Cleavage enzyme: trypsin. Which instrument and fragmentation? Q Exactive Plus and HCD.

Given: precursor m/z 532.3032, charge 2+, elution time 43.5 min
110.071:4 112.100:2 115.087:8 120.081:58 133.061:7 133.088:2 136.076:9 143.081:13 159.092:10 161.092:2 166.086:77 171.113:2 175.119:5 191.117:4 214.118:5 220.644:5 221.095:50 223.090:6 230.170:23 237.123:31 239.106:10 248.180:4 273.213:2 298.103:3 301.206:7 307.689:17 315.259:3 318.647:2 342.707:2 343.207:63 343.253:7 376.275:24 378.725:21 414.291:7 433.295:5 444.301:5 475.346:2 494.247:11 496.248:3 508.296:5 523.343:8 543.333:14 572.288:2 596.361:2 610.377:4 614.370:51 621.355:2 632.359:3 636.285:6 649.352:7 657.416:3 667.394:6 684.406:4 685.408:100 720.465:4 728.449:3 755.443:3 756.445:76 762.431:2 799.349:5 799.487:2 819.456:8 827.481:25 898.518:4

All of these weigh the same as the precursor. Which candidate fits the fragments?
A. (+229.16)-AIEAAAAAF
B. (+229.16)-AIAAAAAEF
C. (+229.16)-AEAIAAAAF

A - (+229.16)-AIEAAAAAF.

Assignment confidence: 99%
Fragment ions: 685.408: b5, 166.086: y1, 756.445: b6, 120.081: imm F, 614.370: b4, 237.123: y2, 827.481: b7, 230.170: whole tag, 543.333: b3, 143.081: AA internal, 115.087: AA-CO internal, 301.206: b1, 414.291: b2, 667.394: b5-H2O, 214.118: AAA internal, 898.518: b8, 657.416: a5, 728.449: a6, 596.361: b4-H2O, 799.487: a7, 273.213: a1